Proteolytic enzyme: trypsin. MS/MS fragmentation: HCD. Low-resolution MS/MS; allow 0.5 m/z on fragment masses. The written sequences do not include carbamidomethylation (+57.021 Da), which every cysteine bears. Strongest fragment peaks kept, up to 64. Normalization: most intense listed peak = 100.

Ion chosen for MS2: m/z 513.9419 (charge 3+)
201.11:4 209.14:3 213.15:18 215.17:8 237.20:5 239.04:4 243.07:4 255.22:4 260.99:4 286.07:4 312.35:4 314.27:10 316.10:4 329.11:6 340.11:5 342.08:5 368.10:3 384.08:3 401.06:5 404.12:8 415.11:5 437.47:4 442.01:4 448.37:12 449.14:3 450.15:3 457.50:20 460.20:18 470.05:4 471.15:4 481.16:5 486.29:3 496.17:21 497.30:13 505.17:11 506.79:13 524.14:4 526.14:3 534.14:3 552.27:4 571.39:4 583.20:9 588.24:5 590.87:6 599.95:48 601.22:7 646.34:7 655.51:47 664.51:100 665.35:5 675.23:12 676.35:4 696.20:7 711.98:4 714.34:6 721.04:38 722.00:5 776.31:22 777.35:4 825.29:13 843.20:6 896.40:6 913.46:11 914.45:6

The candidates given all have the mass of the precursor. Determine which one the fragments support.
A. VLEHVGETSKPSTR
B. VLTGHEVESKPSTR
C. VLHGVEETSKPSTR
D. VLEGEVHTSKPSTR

(D)

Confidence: high
What each peak is:
460.20,y4
588.24,y5
675.23,y6
776.31,y7
913.46,y8
457.50,y8²⁺
506.79,y9²⁺
599.95,y11²⁺
664.51,y12²⁺
721.04,y13²⁺
213.15,b2
342.08,b3
448.37,y8-H2O²⁺
655.51,y12-H2O²⁺
314.27,b6²⁺ or a3
676.35,y6 13C
777.35,y7 13C
914.45,y8 13C